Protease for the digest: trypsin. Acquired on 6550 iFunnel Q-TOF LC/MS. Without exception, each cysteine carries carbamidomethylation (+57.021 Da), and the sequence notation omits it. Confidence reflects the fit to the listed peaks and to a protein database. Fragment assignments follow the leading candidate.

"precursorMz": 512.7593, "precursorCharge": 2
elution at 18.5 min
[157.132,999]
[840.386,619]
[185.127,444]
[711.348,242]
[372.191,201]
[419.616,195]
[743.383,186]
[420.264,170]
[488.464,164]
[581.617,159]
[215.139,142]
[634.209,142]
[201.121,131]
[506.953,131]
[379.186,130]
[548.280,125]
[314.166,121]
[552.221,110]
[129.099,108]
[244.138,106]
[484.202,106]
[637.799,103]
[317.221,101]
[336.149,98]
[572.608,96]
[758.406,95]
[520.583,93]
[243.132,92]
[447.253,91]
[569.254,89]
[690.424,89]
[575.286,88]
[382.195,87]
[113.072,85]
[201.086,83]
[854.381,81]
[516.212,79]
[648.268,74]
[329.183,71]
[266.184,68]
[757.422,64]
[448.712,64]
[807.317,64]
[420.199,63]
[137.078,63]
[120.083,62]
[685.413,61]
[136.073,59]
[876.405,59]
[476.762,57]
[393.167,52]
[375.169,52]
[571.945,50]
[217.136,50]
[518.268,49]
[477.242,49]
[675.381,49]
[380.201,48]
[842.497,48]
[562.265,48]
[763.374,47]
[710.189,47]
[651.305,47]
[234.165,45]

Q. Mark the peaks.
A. 317.221 is y3 +GIK; 711.348 is y6 +YAC; 840.386 is y7 +E; 185.127 is b2 +AL; 314.166 is b3 +E; 477.242 is b4 +Y; 548.280 is b5 +A; 157.132 is a2; 136.073 is Y immonium

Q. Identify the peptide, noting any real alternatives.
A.
  ALEYACGIK [firm, 99%]

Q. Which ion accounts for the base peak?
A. m/z 157.132 is assigned as a2, that is, the first 2 residues (AL), charge 1+, minus CO.

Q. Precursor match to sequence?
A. That is an error of -1.8 ppm, since the calculated m/z is 512.7602.